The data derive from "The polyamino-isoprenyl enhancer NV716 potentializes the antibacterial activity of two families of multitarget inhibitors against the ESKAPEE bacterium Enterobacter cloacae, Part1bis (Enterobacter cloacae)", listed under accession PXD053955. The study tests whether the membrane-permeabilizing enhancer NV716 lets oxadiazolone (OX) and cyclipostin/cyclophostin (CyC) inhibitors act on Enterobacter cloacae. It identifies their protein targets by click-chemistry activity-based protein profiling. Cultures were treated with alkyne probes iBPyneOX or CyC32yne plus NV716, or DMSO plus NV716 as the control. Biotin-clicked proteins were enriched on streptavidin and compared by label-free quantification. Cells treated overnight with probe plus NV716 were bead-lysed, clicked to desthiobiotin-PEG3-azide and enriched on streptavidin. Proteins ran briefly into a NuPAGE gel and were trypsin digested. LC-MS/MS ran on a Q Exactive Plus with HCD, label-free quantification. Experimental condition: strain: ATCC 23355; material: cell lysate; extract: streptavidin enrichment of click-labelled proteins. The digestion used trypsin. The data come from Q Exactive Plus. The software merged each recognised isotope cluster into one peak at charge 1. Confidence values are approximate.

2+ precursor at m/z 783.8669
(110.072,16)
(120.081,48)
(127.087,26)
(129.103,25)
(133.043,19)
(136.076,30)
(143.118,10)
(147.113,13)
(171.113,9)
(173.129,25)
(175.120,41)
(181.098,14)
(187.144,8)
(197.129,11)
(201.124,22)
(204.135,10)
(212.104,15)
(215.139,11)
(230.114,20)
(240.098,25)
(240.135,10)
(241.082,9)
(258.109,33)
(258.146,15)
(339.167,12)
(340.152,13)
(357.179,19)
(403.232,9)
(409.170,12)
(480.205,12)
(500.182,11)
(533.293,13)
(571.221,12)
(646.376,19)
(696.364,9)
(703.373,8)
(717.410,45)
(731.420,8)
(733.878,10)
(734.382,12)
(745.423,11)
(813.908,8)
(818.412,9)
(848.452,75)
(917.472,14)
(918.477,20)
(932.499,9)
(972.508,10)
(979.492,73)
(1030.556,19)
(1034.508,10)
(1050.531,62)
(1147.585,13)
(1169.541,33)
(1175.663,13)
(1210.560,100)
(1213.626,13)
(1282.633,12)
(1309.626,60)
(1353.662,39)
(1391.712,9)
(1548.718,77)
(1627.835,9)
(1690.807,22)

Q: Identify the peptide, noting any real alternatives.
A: QEVC(cam)AMMALNMLR [99%]

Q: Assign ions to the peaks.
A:
immonium C(cam)	133.043
y1	175.120
a2	230.114
b2-H2O	240.098
b2-NH3	241.082
b2	258.109
b3-H2O	339.167
b3-NH3	340.152
b3	357.179
b4-NH3	500.182
y4	533.293
b5-NH3	571.221
y5	646.376
y6	717.410
y7	848.452
y8	979.492
y9	1050.531
y10	1210.560
y11	1309.626

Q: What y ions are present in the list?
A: y1, y4, y5, y6, y7, y8, y9, y10 and y11.

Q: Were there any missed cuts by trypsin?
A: No.

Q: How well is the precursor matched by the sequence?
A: Theory gives m/z 783.8666; the error is then +0.4 ppm.